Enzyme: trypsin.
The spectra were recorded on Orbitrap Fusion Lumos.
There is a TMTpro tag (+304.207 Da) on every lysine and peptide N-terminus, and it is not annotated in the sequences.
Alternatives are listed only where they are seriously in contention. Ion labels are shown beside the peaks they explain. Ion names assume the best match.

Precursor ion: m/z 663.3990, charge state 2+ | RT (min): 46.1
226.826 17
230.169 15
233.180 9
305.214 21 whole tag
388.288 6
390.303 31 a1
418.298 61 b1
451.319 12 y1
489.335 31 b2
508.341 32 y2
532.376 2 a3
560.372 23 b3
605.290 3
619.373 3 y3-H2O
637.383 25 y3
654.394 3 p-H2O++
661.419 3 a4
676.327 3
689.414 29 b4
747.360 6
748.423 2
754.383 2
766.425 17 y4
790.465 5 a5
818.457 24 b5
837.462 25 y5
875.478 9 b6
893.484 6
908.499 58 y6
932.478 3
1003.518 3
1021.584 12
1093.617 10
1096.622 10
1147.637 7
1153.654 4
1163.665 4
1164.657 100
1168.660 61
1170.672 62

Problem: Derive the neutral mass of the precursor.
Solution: Subtract 1.00728 from the m/z and multiply the result by 2: 1324.783 Da.

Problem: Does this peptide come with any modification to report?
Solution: No reportable modification.

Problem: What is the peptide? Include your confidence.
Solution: IAAEEGK
Match confidence: very strong
Other candidates: none found

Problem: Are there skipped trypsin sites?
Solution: The peptide contains none.